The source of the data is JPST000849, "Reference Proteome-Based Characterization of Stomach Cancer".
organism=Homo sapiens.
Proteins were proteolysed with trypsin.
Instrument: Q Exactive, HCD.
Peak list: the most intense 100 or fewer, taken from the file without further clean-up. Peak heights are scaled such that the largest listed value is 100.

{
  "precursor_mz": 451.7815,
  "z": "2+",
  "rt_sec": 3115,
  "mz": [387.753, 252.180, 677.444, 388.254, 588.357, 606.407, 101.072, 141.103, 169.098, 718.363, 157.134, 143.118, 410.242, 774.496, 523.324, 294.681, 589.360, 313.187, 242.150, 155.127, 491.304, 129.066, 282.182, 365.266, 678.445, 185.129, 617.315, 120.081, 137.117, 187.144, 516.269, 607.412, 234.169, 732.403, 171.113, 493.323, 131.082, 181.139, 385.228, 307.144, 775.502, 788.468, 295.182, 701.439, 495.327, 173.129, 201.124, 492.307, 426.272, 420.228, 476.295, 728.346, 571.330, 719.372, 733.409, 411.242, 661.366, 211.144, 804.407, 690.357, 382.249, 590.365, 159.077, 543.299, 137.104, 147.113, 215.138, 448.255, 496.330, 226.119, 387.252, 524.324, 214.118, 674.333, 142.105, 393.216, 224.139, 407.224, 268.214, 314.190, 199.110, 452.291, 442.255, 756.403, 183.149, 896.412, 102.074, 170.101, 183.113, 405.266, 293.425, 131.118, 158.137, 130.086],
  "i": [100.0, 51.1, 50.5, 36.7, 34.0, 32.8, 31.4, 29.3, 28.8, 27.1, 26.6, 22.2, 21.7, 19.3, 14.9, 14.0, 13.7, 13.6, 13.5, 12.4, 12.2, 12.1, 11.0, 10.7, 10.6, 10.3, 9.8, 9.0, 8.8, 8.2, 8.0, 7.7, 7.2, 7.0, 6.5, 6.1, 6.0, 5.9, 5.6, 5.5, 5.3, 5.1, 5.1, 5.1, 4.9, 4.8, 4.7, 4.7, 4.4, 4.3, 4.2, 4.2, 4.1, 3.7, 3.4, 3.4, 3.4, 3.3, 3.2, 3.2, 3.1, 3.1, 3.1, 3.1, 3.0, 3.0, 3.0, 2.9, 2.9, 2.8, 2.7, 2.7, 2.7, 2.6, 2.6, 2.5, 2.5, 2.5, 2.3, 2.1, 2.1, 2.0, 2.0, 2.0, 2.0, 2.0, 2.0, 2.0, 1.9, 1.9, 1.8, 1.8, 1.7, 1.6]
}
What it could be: {"GAPALQLPK[+8.0142]": 0.99}
Mods: a heavy SILAC label on K9
Measured neutral mass: 901.548 Da
Interpreted peaks: 155.127 = y1+ | 252.180 = y2+ | 365.266 = y3+ | 493.323 = y4+ | 606.407 = y5+ | 677.444 = y6+ | 774.496 = y7+ | 387.753 = y7++ | 129.066 = b2+ | 226.119 = b3+ | 410.242 = b5+ | 137.117 = y1-H2O+ | 234.169 = y2-H2O+ | 476.295 = y4-NH3+ | 101.072 = a2+ | 141.103 = AP-CO internal | 157.134 = AL-CO internal | 169.098 = AP internal | 183.149 = LP-CO internal | 185.129 = AL internal | 211.144 = LP internal | 242.150 = LQ internal | 282.182 = PAL internal | 313.187 = ALQ internal | 426.272 = ALQL internal | 452.291 = LQLP internal | 523.324 = PALQL internal | 102.074 = a2+ isotope | 142.105 = AP-CO internal isotope | 158.137 = AL-CO internal isotope | 170.101 = AP internal isotope | 314.190 = ALQ internal isotope | 388.254 = y7++ isotope | 411.242 = b5+ isotope | 524.324 = PALQL internal isotope | 607.412 = y5+ isotope | 678.445 = y6+ isotope | 775.502 = y7+ isotope